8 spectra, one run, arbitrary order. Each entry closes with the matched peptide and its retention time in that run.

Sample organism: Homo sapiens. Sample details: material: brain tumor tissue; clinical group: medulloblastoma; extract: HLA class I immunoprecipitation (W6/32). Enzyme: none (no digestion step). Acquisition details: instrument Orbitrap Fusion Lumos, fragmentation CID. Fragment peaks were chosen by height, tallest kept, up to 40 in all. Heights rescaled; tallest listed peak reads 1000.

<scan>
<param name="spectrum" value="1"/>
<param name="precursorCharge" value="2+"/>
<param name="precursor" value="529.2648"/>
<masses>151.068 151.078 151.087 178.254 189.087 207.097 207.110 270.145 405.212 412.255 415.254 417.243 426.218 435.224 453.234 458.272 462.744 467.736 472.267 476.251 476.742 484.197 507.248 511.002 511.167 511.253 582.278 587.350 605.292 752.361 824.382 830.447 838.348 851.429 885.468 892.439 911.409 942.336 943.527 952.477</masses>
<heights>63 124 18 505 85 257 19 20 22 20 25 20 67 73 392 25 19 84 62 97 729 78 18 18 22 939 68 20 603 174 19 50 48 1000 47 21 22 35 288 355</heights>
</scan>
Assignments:
y2	207.097
y4	453.234
y5	582.278
b3	405.212
b4	476.251
b5	605.292
b6	752.361
b7	851.429
b7++	426.218
b8	952.477
b8++	476.742
y2-H2O	189.087
y4-H2O	435.224
y8-H2O	911.409
b8-H2O++	467.736
Suggested sequence: KEFAEFVTS
Certainty: confident
tR = 46.6 min

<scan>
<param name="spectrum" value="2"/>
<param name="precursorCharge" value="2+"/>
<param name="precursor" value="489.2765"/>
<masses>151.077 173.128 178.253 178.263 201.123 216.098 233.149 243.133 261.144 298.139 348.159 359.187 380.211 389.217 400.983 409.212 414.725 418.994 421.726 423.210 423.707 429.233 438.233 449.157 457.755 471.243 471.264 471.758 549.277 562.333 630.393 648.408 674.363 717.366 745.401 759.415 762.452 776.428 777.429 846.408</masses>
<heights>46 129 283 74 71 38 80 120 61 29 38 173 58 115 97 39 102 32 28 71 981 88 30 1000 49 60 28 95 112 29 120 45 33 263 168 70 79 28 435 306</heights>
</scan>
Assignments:
y2	233.149
y6	630.393
y7	777.429
y7++	389.217
b2	201.123
b3	348.159
b6	674.363
b7	745.401
y7-H2O	759.415
y7-H2O++	380.211
b8-H2O++	414.725
a2	173.128
Suggested sequence: TVM(ox)GRIATL
Certainty: confident
tR = 37.4 min

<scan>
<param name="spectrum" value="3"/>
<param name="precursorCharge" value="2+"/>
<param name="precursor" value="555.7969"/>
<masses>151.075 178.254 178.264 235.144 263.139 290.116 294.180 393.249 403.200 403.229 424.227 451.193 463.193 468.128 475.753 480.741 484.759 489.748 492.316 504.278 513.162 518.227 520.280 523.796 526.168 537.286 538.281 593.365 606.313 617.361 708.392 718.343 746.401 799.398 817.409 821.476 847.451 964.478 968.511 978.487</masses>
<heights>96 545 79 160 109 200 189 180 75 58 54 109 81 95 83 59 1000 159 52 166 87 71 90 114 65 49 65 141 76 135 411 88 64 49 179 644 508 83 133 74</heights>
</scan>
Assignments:
y2	294.180
y3	393.249
y4	492.316
y5	593.365
y6	708.392
y7	821.476
y8	968.511
y8++	484.759
y9++	520.280
b3	290.116
b4	403.200
b5	518.227
b7	718.343
b8	817.409
b9	964.478
y8-H2O++	475.753
b8-H2O	799.398
precursor-CH4SO++	523.796
Suggested sequence: AAM(ox)LDTVVFK
Certainty: confident
Probably mixed in: YVTELTDRI, 2+, precursor 555.30. Ions: b2 263.139, y3 403.229, y4 504.278, b5 606.313, y5 617.361, y6 746.401, y7 847.451, b8 978.487
tR = 50.3 min

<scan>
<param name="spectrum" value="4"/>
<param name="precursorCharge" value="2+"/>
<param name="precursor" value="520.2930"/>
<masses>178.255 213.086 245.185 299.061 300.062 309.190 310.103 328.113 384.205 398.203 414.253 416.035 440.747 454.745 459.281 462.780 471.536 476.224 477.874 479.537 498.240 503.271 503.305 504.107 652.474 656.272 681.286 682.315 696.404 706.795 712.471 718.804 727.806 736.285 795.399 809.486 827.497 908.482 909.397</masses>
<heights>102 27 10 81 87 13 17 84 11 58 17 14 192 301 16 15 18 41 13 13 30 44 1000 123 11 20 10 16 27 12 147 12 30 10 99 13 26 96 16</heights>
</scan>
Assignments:
y2	245.185
y6	712.471
y7	827.497
y7++	414.253
y8++	462.780
b2	213.086
b3	328.113
b6	682.315
b7	795.399
b7++	398.203
b8	908.482
b8++	454.745
y7-H2O	809.486
b3-H2O	310.103
Suggested sequence: DPDPTRLIL
Certainty: confident
tR = 63.4 min

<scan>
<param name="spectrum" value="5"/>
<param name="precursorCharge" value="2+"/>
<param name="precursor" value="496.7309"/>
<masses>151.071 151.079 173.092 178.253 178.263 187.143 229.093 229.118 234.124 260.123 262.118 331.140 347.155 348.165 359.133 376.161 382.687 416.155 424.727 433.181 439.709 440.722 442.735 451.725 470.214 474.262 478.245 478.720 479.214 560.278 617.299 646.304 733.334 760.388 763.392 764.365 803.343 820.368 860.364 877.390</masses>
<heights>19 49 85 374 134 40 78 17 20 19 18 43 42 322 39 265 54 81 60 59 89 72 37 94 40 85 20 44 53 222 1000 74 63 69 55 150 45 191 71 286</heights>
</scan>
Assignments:
y2	173.092
y3	260.123
y4	347.155
y6	560.278
y7	617.299
y8	764.365
y8++	382.687
y9++	439.709
b3	229.093
b4	376.161
b5	433.181
b7	646.304
b8	733.334
b9	820.368
b10	877.390
b4-NH3	359.133
b5-NH3	416.155
b9-NH3	803.343
b10-NH3	860.364
a4	348.165
NF-CO internal	234.124
NF internal	262.118
Suggested sequence: GGNFGGRSSGP
Certainty: confident
tR = 19.2 min

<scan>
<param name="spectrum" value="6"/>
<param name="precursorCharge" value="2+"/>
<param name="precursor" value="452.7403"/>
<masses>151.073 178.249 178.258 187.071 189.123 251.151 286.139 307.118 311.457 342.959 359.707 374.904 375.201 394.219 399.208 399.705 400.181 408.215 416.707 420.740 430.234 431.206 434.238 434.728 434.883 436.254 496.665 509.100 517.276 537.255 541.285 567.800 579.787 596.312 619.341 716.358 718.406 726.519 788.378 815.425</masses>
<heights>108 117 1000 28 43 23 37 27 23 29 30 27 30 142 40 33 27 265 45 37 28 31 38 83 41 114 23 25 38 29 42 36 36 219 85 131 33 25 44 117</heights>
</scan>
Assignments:
y2	189.123
y6	619.341
y7	718.406
y7++	359.707
b2	187.071
b3	286.139
b4	400.181
b7	716.358
b8	815.425
b8++	408.215
b8-H2O++	399.208
b8-NH3++	399.705
Suggested sequence: GEVNSTKVA
Certainty: confident
tR = 16.0 min

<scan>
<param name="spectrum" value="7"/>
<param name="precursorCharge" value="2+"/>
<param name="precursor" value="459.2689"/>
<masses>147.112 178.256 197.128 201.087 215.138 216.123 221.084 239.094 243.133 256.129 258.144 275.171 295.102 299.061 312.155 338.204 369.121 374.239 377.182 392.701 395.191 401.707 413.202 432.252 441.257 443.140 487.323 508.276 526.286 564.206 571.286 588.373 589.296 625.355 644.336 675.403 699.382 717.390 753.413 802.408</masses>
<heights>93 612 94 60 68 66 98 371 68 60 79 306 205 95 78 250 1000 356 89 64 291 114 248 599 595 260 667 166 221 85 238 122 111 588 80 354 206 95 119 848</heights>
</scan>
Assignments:
y1	147.112
y2	275.171
y3	374.239
y4	487.323
y5	588.373
y6	675.403
y6++	338.204
b2	243.133
y2-NH3	258.144
b3-H2O	312.155
b4-H2O	413.202
b5-H2O	526.286
b6-H2O	625.355
b7-H2O	753.413
a2	215.138
Suggested sequence: EISTLVQK
Certainty: confident
Probably mixed in: AEKPAFGTP, 2+, precursor 459.24. Ions: b2 201.087, y6 589.296, b6 644.336, y7 717.390, b8 802.408
tR = 30.6 min

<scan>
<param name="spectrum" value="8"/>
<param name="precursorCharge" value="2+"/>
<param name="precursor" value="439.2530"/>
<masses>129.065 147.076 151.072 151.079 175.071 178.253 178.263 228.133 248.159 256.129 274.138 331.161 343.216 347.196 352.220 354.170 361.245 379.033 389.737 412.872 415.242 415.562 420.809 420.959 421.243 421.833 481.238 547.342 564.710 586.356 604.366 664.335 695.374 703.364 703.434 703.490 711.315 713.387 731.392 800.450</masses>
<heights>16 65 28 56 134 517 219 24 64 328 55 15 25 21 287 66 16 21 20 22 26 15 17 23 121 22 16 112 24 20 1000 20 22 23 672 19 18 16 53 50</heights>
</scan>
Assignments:
y2	248.159
y3	361.245
y5	547.342
y6	604.366
y7	703.434
y7++	352.220
b2	175.071
b3	274.138
b4	331.161
b8	731.392
y6-H2O	586.356
y7-H2O++	343.216
b3-H2O	256.129
b8-H2O	713.387
a2	147.076
Suggested sequence: SSVGSVITK
Certainty: confident
tR = 25.5 min